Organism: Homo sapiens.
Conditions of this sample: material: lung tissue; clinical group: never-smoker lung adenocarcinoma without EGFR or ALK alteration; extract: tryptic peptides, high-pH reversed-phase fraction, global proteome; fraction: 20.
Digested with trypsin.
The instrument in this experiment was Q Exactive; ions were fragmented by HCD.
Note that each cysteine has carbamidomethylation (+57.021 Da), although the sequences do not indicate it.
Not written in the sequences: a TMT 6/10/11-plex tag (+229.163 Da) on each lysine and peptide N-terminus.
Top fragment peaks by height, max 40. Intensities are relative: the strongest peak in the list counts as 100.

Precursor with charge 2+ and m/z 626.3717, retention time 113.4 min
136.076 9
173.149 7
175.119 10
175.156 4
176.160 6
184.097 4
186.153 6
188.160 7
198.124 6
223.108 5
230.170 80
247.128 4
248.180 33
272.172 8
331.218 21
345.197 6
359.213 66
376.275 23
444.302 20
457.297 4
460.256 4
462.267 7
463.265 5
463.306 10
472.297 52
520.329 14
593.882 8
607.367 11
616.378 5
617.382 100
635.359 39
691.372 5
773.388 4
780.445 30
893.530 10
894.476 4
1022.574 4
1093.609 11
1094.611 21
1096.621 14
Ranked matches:
1. EIYPGSK (confidence 99%)
Monoisotopic mass: 1250.7276 Da
Intensity explained: 71%
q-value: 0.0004
Protein: Magnesium-dependent phosphatase 1 (MDP1, Q86V88)
Order not shown by the fragments: none
Ion assignments:
136.076 9 Imm-Y
173.149 7 ?
175.119 10 ?
175.156 4 ?
176.160 6 ?
184.097 4 ?
186.153 6 ?
188.160 7 ?
198.124 6 ?
223.108 5 ?
230.170 80 intact tag
247.128 4 ?
248.180 33 ?
272.172 8 ?
331.218 21 a_1
345.197 6 ?
359.213 66 b_1
376.275 23 y_1
444.302 20 a_2
457.297 4 ?
460.256 4 ?
462.267 7 ?
463.265 5 ?
463.306 10 y_2
472.297 52 b_2
520.329 14 y_3
593.882 8 ?
607.367 11 a_3
616.378 5 ?
617.382 100 y_4
635.359 39 b_3
691.372 5 ?
773.388 4 ?
780.445 30 y_5
893.530 10 y_6
894.476 4 ?
1022.574 4 ?
1093.609 11 ?
1094.611 21 ?
1096.621 14 ?